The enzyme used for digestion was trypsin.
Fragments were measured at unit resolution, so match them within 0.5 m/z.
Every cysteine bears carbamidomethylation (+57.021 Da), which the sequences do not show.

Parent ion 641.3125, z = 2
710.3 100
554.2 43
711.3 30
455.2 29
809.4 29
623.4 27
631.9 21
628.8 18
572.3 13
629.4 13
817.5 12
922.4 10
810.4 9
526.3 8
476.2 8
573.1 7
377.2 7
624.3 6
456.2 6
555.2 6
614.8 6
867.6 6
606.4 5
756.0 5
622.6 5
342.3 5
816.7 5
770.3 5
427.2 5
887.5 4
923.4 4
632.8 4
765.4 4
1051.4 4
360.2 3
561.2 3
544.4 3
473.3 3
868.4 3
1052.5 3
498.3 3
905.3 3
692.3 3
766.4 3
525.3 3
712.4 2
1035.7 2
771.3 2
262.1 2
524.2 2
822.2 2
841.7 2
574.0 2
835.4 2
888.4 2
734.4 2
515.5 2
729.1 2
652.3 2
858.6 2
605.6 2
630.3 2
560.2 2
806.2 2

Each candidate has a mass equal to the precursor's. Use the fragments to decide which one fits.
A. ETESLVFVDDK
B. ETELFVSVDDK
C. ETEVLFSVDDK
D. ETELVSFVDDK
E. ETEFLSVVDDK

The answer is D, ETELVSFVDDK. Tally of matched b and y ions: 12 for A, 11 for B, 11 for C, 14 for D and 9 for E.

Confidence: 99%
Annotation:
- 262.1: y2
- 377.2: y3
- 476.2: y4
- 623.4: y5
- 710.3: y6
- 809.4: y7
- 922.4: y8
- 526.3: y9++
- 473.3: b4
- 572.3: b5
- 692.3: y6-H2O
- 455.2: b4-H2O
- 554.2: b5-H2O
- 887.5: b8-H2O
- 555.2: b5-H2O M+1
- 624.3: y5 M+1
- 711.3: y6 M+1
- 810.4: y7 M+1
- 888.4: b8-H2O M+1
- 923.4: y8 M+1